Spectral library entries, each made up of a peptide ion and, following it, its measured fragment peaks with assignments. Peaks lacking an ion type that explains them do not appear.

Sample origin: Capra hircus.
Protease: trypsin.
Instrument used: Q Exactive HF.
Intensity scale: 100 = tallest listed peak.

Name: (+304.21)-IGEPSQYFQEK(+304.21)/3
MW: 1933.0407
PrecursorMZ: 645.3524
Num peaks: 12
101.0708 13 imm(Q)
102.0547 7 imm(E)
136.0757 42 imm(Y)
305.2083 56 whole tag
390.2999 17 a1
418.2934 100 b1
451.3146 18 y1
475.3140 9 b2
580.3590 8 y2
604.3537 26 b3
691.3896 6 y3-NH3
916.5001 9 b6
Conf.: 98%

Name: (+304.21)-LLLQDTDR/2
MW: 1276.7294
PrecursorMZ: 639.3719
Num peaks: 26
101.0707 9 imm(Q)
112.0868 11 imm(R-NH3)
158.0925 12 y1-NH3
175.1189 100 y1
199.1803 8 int LL-CO
217.0819 5 int DT
227.1758 9 int LL
242.1493 8 int LQ
244.0920 7 int QD
273.1196 11 y2-NH3
290.1463 6 y2
357.1788 6 int LQD
374.1700 5 y3-NH3
390.2992 11 a1
391.1934 59 y3
418.2935 54 b1
489.1968 7 y4-NH3
503.3795 5 a2
506.2193 12 y4
531.3780 29 b2
617.2536 7 y5-NH3
634.2794 13 y5
644.4619 11 b3
747.3615 31 y6
860.4459 47 y7
887.5471 7 b5
Conf.: 99%

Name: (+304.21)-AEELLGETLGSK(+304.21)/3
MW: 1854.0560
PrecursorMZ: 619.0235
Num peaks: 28
102.0550 23 imm(E)
159.0765 6 int GE-CO
171.1127 11 int LG
187.0714 12 int GE
187.1448 19 int TL-CO
215.1392 5 int TL
270.1075 17 int GET-H2O
288.1189 5 int GET
376.2447 30 b1
451.3143 28 y1
505.2862 24 b2
538.3469 22 y2
577.3573 6 y3-H2O
595.3681 65 y3
606.3391 9 a3
634.3311 100 b3
708.4490 11 y4
719.4249 15 a4
729.4048 4 b4-H2O
747.4158 86 b4
809.4930 4 y5
832.5006 7 a5
860.5021 29 b5
917.5201 24 b6
995.5598 4 y7
1018.5693 4 a7
1046.5649 13 b7
1129.5925 12 b8-H2O
Conf.: 99%

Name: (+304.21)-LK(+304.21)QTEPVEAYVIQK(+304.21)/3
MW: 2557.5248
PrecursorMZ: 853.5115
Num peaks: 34
101.0713 9 imm(Q)
136.0756 33 imm(Y)
169.1336 31 int PV-CO
197.1283 14 int PV
235.1084 9 int AY
235.1442 7 int YV-CO
263.1389 8 int YV
305.2079 36 whole tag
326.1696 22 int EPV
390.2982 11 a1
397.2079 26 int PVEA
418.2936 45 b1
425.7987 22 b2 2+
451.3134 72 y1
489.8270 27 b3 2+
531.3413 16 b4-H2O 2+
540.3527 22 b4 2+
560.2692 8 int PVEAY
562.3471 35 y2-NH3
579.3737 39 y2
595.8656 12 b5-H2O 2+
604.8726 100 b5 2+
653.3979 46 b6 2+
692.4558 45 y3
702.9333 28 b7 2+
758.4492 10 b8-H2O 2+
767.4540 75 b8 2+
802.9717 69 b9 2+
850.5974 12 b2
954.5896 14 y5
978.6414 9 b3
1025.6224 12 y6
1208.7382 29 b5
1350.7843 11 y9
Conf.: 99%

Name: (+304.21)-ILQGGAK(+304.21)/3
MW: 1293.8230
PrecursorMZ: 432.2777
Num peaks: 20
101.0708 35 imm(Q)
129.0659 5 int GA
158.0925 2 int QG-CO
186.0868 5 int QG
226.1599 3 y1 2+
242.1501 5 int LQ
261.6794 3 y2 2+
299.1696 1 int LQG
305.2084 24 whole tag
390.2972 14 a1
418.2924 100 b1
451.3141 35 y1
503.3810 4 a2
522.3506 7 y2
531.3762 24 b2
579.3734 6 y3
636.3942 17 y4
659.4396 2 b3
747.4255 6 y5-NH3
773.4844 2 b5
Conf.: 95%

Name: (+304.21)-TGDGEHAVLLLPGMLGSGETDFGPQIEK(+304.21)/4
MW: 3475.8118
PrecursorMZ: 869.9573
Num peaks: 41
101.0709 8 imm(Q)
102.0551 3 imm(E)
104.0526 8 imm(M)
110.0712 14 imm(H)
127.0865 5 int PG-CO
155.0815 17 int PG
187.0713 7 int GE
198.1247 3 int PQ-CO
226.1187 17 int PQ
283.1402 6 int GPQ
286.1220 15 int PGM
305.2109 4 whole tag
339.2024 4 int PQI
399.2072 6 int LPGM
402.2485 3 y4-H2O 2+
451.2181 56 b6 2+
451.3144 21 y1
459.7804 12 y5 2+
486.7365 99 b7 2+
527.2609 3 b8-H2O 2+
536.2702 95 b8 2+
562.3472 8 y2-H2O
578.3069 10 b3
580.3569 30 y2
592.8123 100 b9 2+
649.3539 40 b10 2+
693.4407 18 y3
705.8955 17 b11 2+
764.3699 17 b5
782.9360 7 b13 2+
821.5020 3 y4
901.4219 8 b6
918.5513 15 y5
944.4692 3 a7
972.4636 10 b7
975.5741 16 y6
1071.5344 13 b8
1122.6426 5 y7
1184.6136 13 b9
1297.7054 12 b10
1410.7859 10 b11
Conf.: 99%